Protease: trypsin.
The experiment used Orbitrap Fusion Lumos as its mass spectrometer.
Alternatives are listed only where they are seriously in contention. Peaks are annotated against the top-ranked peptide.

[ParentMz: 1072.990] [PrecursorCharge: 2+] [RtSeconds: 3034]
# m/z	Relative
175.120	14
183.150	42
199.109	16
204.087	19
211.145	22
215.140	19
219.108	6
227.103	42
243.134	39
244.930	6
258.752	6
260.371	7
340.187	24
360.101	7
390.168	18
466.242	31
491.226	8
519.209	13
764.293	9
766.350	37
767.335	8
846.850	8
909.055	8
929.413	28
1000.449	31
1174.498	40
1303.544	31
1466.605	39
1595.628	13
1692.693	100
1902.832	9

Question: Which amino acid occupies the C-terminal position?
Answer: Arginine [R].

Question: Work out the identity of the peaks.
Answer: 175.120 y1 +R; 466.242 y3 +QY; 766.350 y6 +GQD; 929.413 y7 +Y; 1000.449 y8 +A; 1174.498 y10 +CA; 1303.544 y11 +E; 1466.605 y12 +Y; 1692.693 y14 +PE; 846.850 y14²⁺; 1902.832 y16 +PL; 243.134 b2 +IE; 340.187 b3 +P; 215.140 a2; 183.150 int(PL-CO); 199.109 int(EP-CO); 211.145 int(PL); 227.103 int(EP); 390.168 int(PEY); 519.209 int(PEYE)

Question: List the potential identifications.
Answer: IEPLPEYECAAYGQDQYR, almost certain

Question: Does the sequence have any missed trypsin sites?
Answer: The peptide contains none.